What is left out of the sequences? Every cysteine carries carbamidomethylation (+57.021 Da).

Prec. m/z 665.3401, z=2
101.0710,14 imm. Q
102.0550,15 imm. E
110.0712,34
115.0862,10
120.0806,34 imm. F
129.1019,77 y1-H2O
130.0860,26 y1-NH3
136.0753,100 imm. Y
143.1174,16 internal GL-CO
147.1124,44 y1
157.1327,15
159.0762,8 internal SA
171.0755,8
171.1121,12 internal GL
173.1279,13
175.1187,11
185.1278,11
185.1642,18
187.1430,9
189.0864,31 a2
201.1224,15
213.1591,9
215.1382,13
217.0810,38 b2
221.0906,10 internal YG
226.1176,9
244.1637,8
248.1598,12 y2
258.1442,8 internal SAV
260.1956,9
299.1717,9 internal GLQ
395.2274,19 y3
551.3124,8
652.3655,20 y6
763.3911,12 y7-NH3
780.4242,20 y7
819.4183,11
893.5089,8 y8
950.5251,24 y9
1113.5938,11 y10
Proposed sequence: SEYGLQSAVFTK [99%]
Modifications: none; Calculated monoisotopic mass: 1328.6612 Da; Matched intensity: 73%; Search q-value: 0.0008; Measured neutral mass: 1328.666 Da; Stretches of unproven order: S1-E2, S7-V9

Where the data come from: Digestion: trypsin. Note that the data were acquired on Q Exactive Plus with HCD fragmentation.